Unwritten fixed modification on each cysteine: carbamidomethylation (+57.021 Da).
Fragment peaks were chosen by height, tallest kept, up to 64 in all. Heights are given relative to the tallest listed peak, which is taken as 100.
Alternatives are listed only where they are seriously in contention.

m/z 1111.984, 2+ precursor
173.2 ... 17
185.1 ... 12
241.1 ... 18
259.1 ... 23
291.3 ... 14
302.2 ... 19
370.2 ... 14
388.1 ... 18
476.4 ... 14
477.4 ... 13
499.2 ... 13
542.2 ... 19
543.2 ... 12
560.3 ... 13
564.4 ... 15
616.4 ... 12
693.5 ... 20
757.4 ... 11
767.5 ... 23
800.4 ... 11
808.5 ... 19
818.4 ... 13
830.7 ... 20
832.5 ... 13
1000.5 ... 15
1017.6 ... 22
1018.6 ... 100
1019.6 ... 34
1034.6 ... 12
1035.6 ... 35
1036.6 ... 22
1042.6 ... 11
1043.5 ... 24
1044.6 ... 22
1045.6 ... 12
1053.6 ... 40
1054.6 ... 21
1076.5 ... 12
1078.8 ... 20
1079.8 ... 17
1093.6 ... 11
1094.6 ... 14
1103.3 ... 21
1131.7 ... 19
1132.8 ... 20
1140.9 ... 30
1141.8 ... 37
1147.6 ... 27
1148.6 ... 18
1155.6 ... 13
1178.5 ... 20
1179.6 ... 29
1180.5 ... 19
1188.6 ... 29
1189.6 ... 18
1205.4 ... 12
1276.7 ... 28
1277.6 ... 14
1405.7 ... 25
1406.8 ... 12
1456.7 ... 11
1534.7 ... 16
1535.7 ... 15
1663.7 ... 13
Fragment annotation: 173.2: b2, 291.3: y2, 302.2: b3, 477.4: y4, 542.2: b5-H2O, 560.3: b5, 564.4: y5, 693.5: y6, 800.4: b7-H2O, 808.5: y7, 818.4: b7, 832.5: y14²⁺, 1018.6: y9, 1019.6: y9 iso1, 1076.5: b9, 1103.3: precursor-H2O²⁺, 1147.6: y10, 1148.6: y10 iso1, 1205.4: b10, 1276.7: y11, 1277.6: y11 iso1, 1405.7: y12, 1406.8: y12 iso1, 1534.7: y13, 1535.7: y13 iso1, 1663.7: y14
ID: DGEEEEEEEEPLDESSVK(+8.01)K(+8.01)
Chance of being right: 99%
Elemental formula: C77[13C]12H139N17[15N]4O44
Share of listed intensity explained: 42%
Source protein: Beta-catenin-like protein 1 (CTNNBL1, Q8WYA6)
Protein positions: 66-84

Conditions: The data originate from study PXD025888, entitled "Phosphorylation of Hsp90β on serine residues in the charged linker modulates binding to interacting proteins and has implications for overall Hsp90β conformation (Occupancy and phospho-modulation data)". The biological source of the sample is Homo sapiens. Note that the instrument was Orbitrap Fusion. Fragment masses are of low resolution, good to about 0.5 m/z.